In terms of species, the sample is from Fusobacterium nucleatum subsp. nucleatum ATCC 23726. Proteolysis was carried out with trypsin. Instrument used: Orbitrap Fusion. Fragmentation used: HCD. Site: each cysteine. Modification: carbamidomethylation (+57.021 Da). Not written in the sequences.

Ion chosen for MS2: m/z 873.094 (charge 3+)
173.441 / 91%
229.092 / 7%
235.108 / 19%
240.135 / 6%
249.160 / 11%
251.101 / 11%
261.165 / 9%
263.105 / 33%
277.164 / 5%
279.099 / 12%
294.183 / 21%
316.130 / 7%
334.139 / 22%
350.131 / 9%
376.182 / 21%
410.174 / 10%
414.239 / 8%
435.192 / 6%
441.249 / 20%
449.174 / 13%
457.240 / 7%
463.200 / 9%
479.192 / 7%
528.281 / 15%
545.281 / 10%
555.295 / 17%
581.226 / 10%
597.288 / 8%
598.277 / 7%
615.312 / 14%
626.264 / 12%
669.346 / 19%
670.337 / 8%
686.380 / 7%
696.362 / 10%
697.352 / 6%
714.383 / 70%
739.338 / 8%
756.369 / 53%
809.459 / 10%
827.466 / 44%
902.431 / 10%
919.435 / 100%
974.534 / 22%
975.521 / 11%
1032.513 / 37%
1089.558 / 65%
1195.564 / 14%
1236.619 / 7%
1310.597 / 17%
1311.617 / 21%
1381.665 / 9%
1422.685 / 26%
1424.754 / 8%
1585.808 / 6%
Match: KQAEASVLFDFADYIYSNNFFK
Reliability: 0.99
Next best: -
Monoisotopic mass: 2616.2537 Da
Backbone bonds with an ion: 17 of 21
Protein match: Major outer membrane protein (HMPREF0397_1003, D5RCR8)
Observed mass: 2616.260 Da
Residues the ladder does not order: K1-E4, F21-K22
Assigned peaks:
y7 919.435
b7 714.383
b10 1089.558
y6 756.369
b8 827.466
y8 1032.513
int FD 263.105
b13 1422.685
b9 974.534
int DFA 334.139
y2 294.183
y3 441.249
y5 669.346
int FD-28 235.108
y10 1310.597
y4 555.295
b5 528.281
b6 615.312
y9 1195.564
int DY 279.099
b7-18 696.362
int FDF 410.174
b10(2+) 545.281
b8-18 809.459
y11 1381.665
b8(2+) 414.239
y6-17 739.338
b6-18 597.288
int YSNN 479.192
b11 1236.619
int NN 229.092
b4 457.240
b6-17 598.277
b2-17 240.135
b7-17 697.352